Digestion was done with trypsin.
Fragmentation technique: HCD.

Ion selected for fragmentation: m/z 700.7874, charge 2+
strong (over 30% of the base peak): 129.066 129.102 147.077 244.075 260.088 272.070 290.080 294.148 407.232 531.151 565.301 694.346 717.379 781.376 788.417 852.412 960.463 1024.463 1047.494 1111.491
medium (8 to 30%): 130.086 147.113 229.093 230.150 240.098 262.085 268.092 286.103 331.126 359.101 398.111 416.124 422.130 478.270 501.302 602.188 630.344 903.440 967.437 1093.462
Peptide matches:
- EC(+57.02)SGDASESALM(+15.99)K	99%
PTMs: carbamidomethylation on C2 and oxidation on M12 | Molecular formula: C53H89N15O25S2 | Mass error: +0.5 ppm | Observed mass: 1399.560 Da | Stretches of unproven order: E1-C2
Annotated peaks: y1 +K = 147.113; y2 +M(+15.99) = 294.148; y3 +L = 407.232; y4 +A = 478.270; y5 +S = 565.301; y6 +E = 694.346; y7 +S = 781.376; y8 +A = 852.412; y9 +D = 967.437; y10 +G = 1024.463; y11 +S = 1111.491; b2 +EC(+57.02) = 290.080; y1-H2O = 129.102; y1-NH3 = 130.086; y2-CH4SO = 230.150; y5-CH4SO = 501.302; y6-CH4SO = 630.344; y7-CH4SO = 717.379; y8-CH4SO = 788.417; y9-CH4SO = 903.440; y10-CH4SO = 960.463; y11-CH4SO = 1047.494; b2-H2O = 272.070; b3-H2O = 359.101; b4-H2O = 416.124; b5-H2O = 531.151; b6-H2O = 602.188; a2 = 262.085; int. SGD = 260.088; int. SGDA = 331.126